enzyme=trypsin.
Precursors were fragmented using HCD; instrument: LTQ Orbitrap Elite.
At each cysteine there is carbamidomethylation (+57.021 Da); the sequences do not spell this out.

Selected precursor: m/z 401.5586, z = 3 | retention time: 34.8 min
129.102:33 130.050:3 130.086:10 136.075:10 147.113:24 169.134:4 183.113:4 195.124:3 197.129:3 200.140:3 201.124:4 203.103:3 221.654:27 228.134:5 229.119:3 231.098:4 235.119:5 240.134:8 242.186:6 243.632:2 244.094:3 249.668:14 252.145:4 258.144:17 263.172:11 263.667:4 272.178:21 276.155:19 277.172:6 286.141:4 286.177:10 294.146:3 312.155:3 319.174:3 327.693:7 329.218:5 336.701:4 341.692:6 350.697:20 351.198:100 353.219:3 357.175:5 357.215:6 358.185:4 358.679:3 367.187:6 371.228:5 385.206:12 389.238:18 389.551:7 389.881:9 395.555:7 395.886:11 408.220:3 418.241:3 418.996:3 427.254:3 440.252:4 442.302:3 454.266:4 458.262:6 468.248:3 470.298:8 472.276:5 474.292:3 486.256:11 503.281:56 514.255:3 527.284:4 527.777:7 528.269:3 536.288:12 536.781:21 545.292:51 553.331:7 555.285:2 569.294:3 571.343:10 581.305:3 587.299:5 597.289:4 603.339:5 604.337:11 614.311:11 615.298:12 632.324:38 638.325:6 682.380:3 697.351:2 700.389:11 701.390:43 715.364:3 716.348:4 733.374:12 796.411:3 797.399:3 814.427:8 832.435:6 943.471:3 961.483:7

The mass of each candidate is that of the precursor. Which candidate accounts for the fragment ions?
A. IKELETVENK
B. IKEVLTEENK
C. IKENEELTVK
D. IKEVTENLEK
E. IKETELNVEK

Option D. Matches (b and y ions) = 6 for A, 9 for B, 7 for C, 20 for D and 8 for E.

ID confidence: almost certain
Matched peaks: y1 = 147.11 | y2 = 276.16 | y3 = 389.24 | y3^2 = 195.12 | y4 = 503.28 | y4^2 = 252.15 | y5 = 632.32 | y6 = 733.37 | y6^2 = 367.19 | y7 = 832.44 | y8 = 961.48 | y9^2 = 545.29 | b2 = 242.19 | b3 = 371.23 | b4 = 470.30 | b5 = 571.34 | b5^2 = 286.18 | b6 = 700.39 | b6^2 = 350.70 | b7 = 814.43 | y1-18 = 129.10 | y1-17 = 130.09 | y2-18 = 258.14 | y4-17 = 486.26 | y4-17^2 = 243.63 | y5-18 = 614.31 | y5-17 = 615.30 | y6-18 = 715.36 | y6-17 = 716.35 | y6-18^2 = 358.19 | y6-17^2 = 358.68 | y8-18 = 943.47 | y9-18^2 = 536.29 | y9-17^2 = 536.78 | b3-18 = 353.22 | b5-18 = 553.33 | b5-18^2 = 277.17 | b6-18 = 682.38 | b6-18^2 = 341.69 | b7-18 = 796.41 | b7-17 = 797.40 | a4 = 442.30 | precursor-18^3 = 395.56 | precursor-17^3 = 395.89 | int. VT-18 = 183.11 | int. NL-28 = 200.14 | int. VT = 201.12 | int. TE-28 = 203.10 | int. NL = 228.13 | int. EV = 229.12 | int. TE = 231.10 | int. EN = 244.09 | int. ENL = 357.18 | int. KEV = 357.22 | int. KEVT = 458.26